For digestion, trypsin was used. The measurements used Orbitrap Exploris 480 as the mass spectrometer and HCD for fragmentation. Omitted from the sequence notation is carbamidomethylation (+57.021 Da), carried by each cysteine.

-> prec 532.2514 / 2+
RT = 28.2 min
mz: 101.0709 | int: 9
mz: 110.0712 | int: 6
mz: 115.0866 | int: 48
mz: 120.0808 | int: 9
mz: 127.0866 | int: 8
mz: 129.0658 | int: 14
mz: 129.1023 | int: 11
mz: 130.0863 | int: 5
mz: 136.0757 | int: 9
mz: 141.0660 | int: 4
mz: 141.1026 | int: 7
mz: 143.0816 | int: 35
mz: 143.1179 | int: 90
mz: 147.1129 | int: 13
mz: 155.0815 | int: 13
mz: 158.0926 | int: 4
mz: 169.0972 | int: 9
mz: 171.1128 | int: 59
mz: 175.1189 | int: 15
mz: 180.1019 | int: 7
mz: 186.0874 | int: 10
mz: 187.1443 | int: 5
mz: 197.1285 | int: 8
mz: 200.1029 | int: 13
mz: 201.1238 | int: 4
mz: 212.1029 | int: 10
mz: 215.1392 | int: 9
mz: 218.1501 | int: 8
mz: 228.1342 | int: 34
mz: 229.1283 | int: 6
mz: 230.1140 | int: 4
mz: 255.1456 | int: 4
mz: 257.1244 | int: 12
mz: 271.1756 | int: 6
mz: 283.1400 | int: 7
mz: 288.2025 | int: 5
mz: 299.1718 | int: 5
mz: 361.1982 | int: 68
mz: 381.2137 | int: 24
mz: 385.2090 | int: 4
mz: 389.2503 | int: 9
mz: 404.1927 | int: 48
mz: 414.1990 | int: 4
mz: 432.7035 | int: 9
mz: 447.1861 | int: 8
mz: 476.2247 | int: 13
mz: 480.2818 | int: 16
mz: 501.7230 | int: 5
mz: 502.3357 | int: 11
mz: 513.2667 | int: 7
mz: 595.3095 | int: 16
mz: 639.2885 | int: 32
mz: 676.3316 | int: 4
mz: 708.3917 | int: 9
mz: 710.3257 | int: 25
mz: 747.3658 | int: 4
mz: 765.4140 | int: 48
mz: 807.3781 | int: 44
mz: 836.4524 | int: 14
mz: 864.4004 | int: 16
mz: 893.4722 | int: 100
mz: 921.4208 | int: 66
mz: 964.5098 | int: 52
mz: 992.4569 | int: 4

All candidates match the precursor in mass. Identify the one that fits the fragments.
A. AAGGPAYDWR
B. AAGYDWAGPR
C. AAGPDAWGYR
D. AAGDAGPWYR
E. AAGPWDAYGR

A, which is AAGGPAYDWR. Count of matched b and y ions: 14 for A, 7 for B, 7 for C, 7 for D and 7 for E.

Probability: 0.99
Assigned peaks: a(2)+ at 115.0866 | imm Y at 136.0757 | b(2)+ at 143.0816 | y(1)-NH3+ at 158.0926 | y(1)+ at 175.1189 | internal-AGG at 186.0874 | b(3)+ at 200.1029 | internal-GGP at 212.1029 | a(4)+ at 229.1283 | b(4)+ at 257.1244 | internal-AGGP at 283.1400 | y(2)+ at 361.1982 | y(6)++ at 404.1927 | y(7)++ at 432.7035 | internal-PAYD at 447.1861 | y(3)+ at 476.2247 | y(4)+ at 639.2885 | y(5)+ at 710.3257 | y(6)+ at 807.3781 | y(7)+ at 864.4004 | y(8)+ at 921.4208 | y(9)+ at 992.4569
Likely co-fragmented peptide: VAGAGLDVYAK, 2+, precursor 532.29. Ions: y(1)+ at 147.1129 | b(2)+ at 171.1128 | y(2)+ at 218.1501 | b(3)+ at 228.1342 | b(4)+ at 299.1718 | y(3)+ at 381.2137 | y(4)+ at 480.2818 | y(5)+ at 595.3095 | y(6)+ at 708.3917 | y(7)+ at 765.4140 | y(8)+ at 836.4524 | y(9)+ at 893.4722 | y(10)+ at 964.5098